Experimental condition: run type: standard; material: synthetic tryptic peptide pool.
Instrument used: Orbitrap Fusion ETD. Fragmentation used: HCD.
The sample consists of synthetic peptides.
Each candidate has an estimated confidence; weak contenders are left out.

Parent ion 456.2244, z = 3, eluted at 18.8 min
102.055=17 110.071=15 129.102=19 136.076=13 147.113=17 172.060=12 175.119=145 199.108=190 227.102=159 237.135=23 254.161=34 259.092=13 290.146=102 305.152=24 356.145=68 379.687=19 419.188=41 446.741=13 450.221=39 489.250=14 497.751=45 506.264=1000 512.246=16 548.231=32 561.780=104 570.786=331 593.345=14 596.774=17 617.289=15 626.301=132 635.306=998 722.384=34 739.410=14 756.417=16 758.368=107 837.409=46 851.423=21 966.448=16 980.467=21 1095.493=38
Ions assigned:
175.12  y1 +R
290.15  y2 +D
419.19  y3 +E
548.23  y4 +E
758.37  y6 +PL
379.69  y6^2+
506.26  y8^2+ +PR
570.79  y9^2+ +E
635.31  y10^2+ +E
227.10  b2 +PE
356.15  b3 +E
305.15  b5^2+ +PR
596.77  b10^2+
497.75  y8-17^2+
561.78  y9-18^2+
626.30  y10-18^2+
199.11  a2
450.22  parent-18^3+
254.16  int. PR
259.09  int. EE
512.25  int. EEPR
593.35  int. PRPLE
722.38  int. PRPLEE
102.06  immonium E
Candidate: PEEPRPLEEDR
Confidence: 99%
Formula: C57H91N17O22 | Theoretical neutral mass: 1365.6525 Da | Precursor error: -0.8 ppm | Intensity explained: 92% | Precursor neutral mass: 1365.651 Da